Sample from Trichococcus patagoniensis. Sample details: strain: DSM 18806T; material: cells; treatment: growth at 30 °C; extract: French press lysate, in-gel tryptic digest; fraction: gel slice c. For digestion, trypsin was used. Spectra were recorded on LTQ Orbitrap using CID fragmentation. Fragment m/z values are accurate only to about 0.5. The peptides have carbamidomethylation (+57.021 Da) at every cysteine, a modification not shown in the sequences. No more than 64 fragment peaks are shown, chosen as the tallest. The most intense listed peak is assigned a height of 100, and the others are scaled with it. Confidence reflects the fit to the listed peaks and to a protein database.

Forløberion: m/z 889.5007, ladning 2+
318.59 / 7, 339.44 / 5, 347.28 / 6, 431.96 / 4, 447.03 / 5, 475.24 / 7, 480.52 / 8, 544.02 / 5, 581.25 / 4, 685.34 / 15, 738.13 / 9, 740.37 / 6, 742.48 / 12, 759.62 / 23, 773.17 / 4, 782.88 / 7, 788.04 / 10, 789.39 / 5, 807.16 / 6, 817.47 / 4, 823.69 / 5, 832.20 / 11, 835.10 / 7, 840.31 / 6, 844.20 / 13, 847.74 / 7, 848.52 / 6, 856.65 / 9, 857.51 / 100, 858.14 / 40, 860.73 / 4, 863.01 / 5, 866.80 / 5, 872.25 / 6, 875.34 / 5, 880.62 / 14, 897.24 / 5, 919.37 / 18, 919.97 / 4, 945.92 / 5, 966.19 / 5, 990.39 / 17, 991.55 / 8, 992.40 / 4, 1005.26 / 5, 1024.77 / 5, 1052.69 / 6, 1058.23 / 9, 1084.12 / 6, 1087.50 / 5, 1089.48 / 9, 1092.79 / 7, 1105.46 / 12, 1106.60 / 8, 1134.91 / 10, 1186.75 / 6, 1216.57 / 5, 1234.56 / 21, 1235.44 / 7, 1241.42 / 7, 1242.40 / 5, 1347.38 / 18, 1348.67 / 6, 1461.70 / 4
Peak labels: 475.24 is y4, 544.02 is b5, 685.34 is y6, 759.62 is y14(2+) or b14(2+), 788.04 is b7, 832.20 is y7, 880.62 is precursor-H2O(2+), 919.37 is y8, 990.39 is y9, 991.55 is y9 isotope, 1087.50 is y10-H2O, 1105.46 is y10, 1106.60 is y10 isotope, 1216.57 is y11-H2O, 1234.56 is y11, 1235.44 is y11 isotope, 1347.38 is y12
Best candidate: M(ox)LGLLEDASFPIKSLK
Chance of being right: 99%
Theoretical neutral mass: 1776.9696 Da
Bonds covered: 8 of 15
From protein: Aspartate-semialdehyde dehydrogenase (asd, A0A2T5IRF1)
Residues: 20-35